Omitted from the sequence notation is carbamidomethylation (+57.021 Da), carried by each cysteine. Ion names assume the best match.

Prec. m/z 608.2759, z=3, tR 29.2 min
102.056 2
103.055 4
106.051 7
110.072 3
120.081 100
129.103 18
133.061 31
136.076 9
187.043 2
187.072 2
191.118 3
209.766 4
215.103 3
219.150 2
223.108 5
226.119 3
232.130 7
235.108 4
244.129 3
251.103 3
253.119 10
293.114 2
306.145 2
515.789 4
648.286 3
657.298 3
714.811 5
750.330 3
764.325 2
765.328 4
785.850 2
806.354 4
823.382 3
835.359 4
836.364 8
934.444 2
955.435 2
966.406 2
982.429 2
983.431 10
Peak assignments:
120.081 → imm F
253.119 → y2
136.076 → imm Y
106.051 → y1
714.811 → b13^2+
223.108 → SY-28 internal
235.108 → y2-18
806.354 → b8
244.129 → b2
648.286 → b6
750.330 → b14^2+
215.103 → b4-17^2+
657.298 → b12^2+
226.119 → b2-18
251.103 → SY internal
187.072 → DA internal
102.056 → imm E
934.444 → b9
785.850 → b15^2+
293.114 → YE internal
306.145 → y3-18
Rank 1: KDTTSDSAKSYEDAAFS, probability 90%
Elemental formula: C76H115N19O33
Error: +8.4 ppm
Explained intensity: 61%
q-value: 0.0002
Order not shown by the fragments: K1-D2, T3-D6, S7-A8, S10-E12

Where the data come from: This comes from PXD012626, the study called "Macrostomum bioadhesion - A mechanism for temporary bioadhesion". Sample source (organism): Macrostomum lignano. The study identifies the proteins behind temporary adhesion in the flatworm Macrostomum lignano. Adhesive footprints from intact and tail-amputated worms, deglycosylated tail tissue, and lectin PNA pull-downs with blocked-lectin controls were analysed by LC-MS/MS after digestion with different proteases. Recorded for this sample: strain: DV1; material: tail tissue; extract: deglycosylated. Digestion enzyme: Lys-N. The instrument was Q Exactive, and the fragmentation method was HCD.